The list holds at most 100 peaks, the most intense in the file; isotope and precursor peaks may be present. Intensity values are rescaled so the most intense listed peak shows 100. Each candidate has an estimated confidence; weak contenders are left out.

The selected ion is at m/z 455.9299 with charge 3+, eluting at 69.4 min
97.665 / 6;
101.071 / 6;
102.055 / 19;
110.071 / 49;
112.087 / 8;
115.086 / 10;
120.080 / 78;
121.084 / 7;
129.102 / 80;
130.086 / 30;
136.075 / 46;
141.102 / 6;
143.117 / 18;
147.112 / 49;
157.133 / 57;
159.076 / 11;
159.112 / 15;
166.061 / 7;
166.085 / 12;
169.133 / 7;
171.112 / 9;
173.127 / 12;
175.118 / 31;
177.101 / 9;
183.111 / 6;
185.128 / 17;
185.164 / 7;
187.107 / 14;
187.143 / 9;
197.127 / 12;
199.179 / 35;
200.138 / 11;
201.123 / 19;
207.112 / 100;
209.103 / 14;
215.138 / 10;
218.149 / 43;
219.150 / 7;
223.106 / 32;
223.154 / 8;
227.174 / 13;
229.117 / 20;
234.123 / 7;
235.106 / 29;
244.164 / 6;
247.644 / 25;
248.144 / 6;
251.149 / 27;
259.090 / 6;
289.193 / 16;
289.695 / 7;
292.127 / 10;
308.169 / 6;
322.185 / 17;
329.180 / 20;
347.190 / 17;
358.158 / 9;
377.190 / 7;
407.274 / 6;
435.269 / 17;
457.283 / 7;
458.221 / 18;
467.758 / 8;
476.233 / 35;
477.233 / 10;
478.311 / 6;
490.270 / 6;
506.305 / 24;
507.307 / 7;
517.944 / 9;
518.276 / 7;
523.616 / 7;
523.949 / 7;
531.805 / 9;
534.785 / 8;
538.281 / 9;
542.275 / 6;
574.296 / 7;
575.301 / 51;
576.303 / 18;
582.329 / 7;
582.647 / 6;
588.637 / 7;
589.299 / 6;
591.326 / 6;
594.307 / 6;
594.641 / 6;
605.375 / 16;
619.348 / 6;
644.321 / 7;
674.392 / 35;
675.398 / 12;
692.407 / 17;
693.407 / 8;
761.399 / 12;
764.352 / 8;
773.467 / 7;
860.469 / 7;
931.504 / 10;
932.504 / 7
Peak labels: 147.112 (y1 +K); 218.149 (y2 +A); 347.190 (y3 +E); 476.233 (y4 +E); 575.301 (y5 +V); 761.399 (y7 +SV); 860.469 (y8 +V); 931.504 (y9 +A); 534.785 (y10^2 +H); 591.326 (y11^2 +L); 185.128 (b2 +AL); 435.269 (b4 +LH); 506.305 (b5 +A); 605.375 (b6 +V); 692.407 (b7 +S); 129.102 (y1-H2O); 130.086 (y1-NH3); 200.138 (y2-H2O); 201.123 (y2-NH3); 329.180 (y3-H2O); 458.221 (y4-H2O); 674.392 (b7-H2O); 773.467 (b8-H2O); 157.133 (a2); 407.274 (a4); 478.311 (a5); 308.169 (internal HAV); 322.185 (internal LHA); 358.158 (internal VEE); 102.055 (immonium E); 110.071 (immonium H); 219.150 (y2 iso1); 477.233 (y4 iso1); 507.307 (b5 iso1); 576.303 (y5 iso1); 675.398 (b7-H2O iso1); 693.407 (b7 iso1); 932.504 (y9 iso1)
Peptide call: ALLHAVSVVEEAK [near certain]
Monoisotopic mass: 1364.7664 Da; Error: +1.1 ppm; Matched intensity: 48%; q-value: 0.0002; Observed mass: 1364.768 Da; Stretches of unproven order: A1-L2

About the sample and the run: Protein cleavage by trypsin. Peptides were fragmented with HCD and the spectra were recorded on Q Exactive Plus.